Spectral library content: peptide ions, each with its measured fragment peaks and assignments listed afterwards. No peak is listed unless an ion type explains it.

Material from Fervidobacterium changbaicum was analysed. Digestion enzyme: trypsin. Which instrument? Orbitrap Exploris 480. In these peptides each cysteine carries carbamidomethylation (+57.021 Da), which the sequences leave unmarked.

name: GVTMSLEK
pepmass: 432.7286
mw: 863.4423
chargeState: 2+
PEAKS
129.102 = 1000 a2, 130.087 = 107 y1-NH3, 147.113 = 189 y1, 157.097 = 242 b2, 173.129 = 36 internal VT-CO, 201.123 = 54 internal VT, 205.101 = 74 internal TM-CO, 233.096 = 70 internal TM,
240.134 = 58 b3-H2O, 243.134 = 42 internal LE, 258.145 = 190 b3, 276.155 = 97 y2, 302.119 = 41 internal TMS-H2O, 320.127 = 49 internal TMS, 389.243 = 46 y3, 476.272 = 191 y4,
607.314 = 107 y5, 708.360 = 294 y6
//
How sure: 99%

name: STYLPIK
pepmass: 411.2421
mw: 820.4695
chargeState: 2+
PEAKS
129.102 = 513 y1-H2O, 130.086 = 426 y1-NH3, 136.076 = 792 Y immonium, 147.113 = 1000 y1, 161.092 = 457 a2, 189.087 = 287 b2, 242.186 = 105 y2-H2O, 260.197 = 783 y2,
334.141 = 127 b3-H2O, 357.250 = 876 y3, 470.335 = 193 y4, 633.396 = 282 y5
//
How sure: 99%

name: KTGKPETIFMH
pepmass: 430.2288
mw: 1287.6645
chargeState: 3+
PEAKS
120.081 = 137 F immonium, 156.077 = 1000 y1, 287.116 = 153 y2, 287.171 = 71 b3, 424.554 = 85 parent-NH3+++, 434.185 = 165 y3, 437.711 = 91 y7++, 547.277 = 218 y4,
580.788 = 67 y10++, 648.316 = 96 y5, 874.414 = 351 y7
//
How sure: 99%

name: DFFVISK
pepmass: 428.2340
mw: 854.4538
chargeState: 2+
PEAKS
120.081 = 586 F immonium, 129.102 = 242 y1-H2O, 130.085 = 66 y1-NH3, 147.112 = 117 y1, 215.139 = 48 y4-NH3++, 216.133 = 63 y2-H2O, 234.145 = 322 y2, 235.107 = 1000 a2,
263.103 = 80 b2, 347.228 = 237 y3, 446.295 = 198 y4, 593.367 = 243 y5
//
How sure: 99%

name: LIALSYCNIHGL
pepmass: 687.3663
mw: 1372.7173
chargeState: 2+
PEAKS
136.076 = 552 Y immonium, 199.180 = 1000 a2, 227.175 = 756 b2, 298.212 = 305 b3, 326.182 = 363 y3, 553.312 = 114 y5, 713.341 = 188 y6, 876.396 = 187 y7,
963.441 = 329 y8, 1076.527 = 144 y9, 1147.562 = 337 y10
//
How sure: 99%